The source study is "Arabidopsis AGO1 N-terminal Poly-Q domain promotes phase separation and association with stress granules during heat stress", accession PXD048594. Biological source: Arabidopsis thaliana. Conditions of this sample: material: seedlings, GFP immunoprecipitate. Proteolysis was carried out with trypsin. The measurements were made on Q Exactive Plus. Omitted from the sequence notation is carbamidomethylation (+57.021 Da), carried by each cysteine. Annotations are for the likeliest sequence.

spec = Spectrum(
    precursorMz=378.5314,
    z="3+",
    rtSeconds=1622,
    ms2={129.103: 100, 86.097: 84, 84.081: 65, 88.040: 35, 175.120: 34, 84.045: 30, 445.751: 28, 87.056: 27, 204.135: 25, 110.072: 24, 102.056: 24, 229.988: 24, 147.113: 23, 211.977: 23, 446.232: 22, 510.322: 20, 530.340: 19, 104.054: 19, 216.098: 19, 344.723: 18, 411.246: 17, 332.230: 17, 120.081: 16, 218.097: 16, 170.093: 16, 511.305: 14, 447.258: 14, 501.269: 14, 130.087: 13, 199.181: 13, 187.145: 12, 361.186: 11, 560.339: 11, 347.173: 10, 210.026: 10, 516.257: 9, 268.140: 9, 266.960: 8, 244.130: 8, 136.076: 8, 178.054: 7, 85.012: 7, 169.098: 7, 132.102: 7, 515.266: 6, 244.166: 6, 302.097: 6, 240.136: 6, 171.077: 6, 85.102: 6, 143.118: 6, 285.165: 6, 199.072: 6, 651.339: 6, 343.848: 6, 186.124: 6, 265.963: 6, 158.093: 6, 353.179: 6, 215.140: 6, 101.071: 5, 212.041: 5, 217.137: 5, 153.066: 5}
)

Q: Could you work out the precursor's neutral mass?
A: Using (m/z − 1.00728) × 3, the mass is 1132.572 Da.

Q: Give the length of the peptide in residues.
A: 10 amino acid residues.

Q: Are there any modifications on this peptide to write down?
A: No, nothing to report.

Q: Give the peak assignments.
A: 147.113 y1+, 204.135 y2+, 332.230 y3+, 447.258 y4+, 560.339 y5+, 344.723 y6++, 445.751 y8++, 129.103 y1-H2O+, 130.087 y1-NH3+, 186.124 y2-H2O+, 501.269 y9-H2O++, 87.056 a1+, 216.098 a2+, 84.045 E-H2O immonium, 84.081 K-NH3 immonium, 86.097 L/I immonium, 88.040 D immonium, 102.056 E immonium

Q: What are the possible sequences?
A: NESDKLDKGK
Confidence: firm, 99%

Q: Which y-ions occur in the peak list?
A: y1, y2, y3, y4, y5, y6 and y8.